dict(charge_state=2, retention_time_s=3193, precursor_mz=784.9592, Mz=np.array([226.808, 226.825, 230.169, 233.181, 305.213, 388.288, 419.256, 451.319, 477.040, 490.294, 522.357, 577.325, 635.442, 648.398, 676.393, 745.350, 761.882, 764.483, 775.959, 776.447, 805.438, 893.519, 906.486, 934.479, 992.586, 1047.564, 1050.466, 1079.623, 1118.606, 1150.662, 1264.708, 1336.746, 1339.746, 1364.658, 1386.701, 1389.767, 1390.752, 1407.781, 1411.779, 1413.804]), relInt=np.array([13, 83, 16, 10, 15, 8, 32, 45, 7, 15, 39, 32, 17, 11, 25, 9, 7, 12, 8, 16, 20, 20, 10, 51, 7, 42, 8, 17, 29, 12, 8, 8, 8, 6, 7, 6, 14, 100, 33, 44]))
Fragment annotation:
451.32 → y1 +K[TMTpro]
522.36 → y2 +A
635.44 → y3 +I
764.48 → y4 +E
893.52 → y5 +E
992.59 → y6 +V
1079.62 → y7 +S
1150.66 → y8 +A
419.26 → b1 +[TMTpro]-N
490.29 → b2 +A
577.33 → b3 +S
676.39 → b4 +V
805.44 → b5 +E
934.48 → b6 +E
1047.56 → b7 +I
1118.61 → b8 +A
648.40 → a4
906.49 → a6
775.96 → precursor-H2O 2+
776.45 → precursor-NH3 2+
305.21 → intact tag
Best candidate: [TMTpro]-NASVEEIAK[TMTpro]
Confidence in the match: 99%
Modifications: a TMTpro tag on the N-terminus and a TMTpro tag on K9
Theoretical neutral mass: 1567.9067 Da
Mass error: -1.8 ppm
Share of listed intensity explained: 55%
Bond coverage: 8 of 8
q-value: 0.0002

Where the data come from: Protease for the digest: trypsin. MS/MS acquired on Orbitrap Fusion Lumos.